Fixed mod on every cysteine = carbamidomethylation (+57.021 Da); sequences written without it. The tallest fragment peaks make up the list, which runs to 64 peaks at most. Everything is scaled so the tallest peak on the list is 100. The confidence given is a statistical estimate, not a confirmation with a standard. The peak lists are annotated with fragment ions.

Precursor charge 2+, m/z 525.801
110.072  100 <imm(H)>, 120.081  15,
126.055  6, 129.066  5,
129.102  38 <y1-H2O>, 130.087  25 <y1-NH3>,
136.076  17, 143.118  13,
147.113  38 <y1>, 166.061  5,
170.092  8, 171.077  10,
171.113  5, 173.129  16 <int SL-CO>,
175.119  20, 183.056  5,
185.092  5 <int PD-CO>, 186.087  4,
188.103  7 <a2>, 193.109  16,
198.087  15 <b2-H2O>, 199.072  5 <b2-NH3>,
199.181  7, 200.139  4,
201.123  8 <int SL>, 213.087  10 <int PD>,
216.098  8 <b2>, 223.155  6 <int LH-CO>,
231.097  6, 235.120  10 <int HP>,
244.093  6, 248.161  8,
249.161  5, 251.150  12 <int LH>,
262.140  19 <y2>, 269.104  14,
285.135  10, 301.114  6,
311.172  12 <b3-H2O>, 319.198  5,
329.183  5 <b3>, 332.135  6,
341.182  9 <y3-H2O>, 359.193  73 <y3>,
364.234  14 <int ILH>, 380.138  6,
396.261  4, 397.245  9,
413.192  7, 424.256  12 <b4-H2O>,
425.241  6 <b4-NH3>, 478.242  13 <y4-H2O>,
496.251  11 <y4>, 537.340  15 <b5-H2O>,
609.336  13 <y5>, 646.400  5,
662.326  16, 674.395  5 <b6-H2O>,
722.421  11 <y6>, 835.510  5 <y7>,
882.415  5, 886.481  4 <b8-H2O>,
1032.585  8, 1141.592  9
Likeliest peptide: QSLILHPDK (99%)
Modifications: none | Formula: C47H79N13O14 | Bond coverage: 7 of 8 | Precursor neutral mass: 1049.587 Da | Residues the ladder does not order: Q1-S2

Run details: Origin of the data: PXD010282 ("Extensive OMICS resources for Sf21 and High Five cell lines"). Species in the dataset: Spodoptera frugiperda and Trichoplusia ni. Sample details: strain: Sf21; material: cells; extract: tryptic peptides, high pH reversed-phase prefractionated; method: MaxQuant Andromeda peak list, HCD FTMS. The peptides result from digestion with trypsin. These are deconvoluted peaks, so an ion of higher charge, the precursor included, can appear at its 1+ m/z.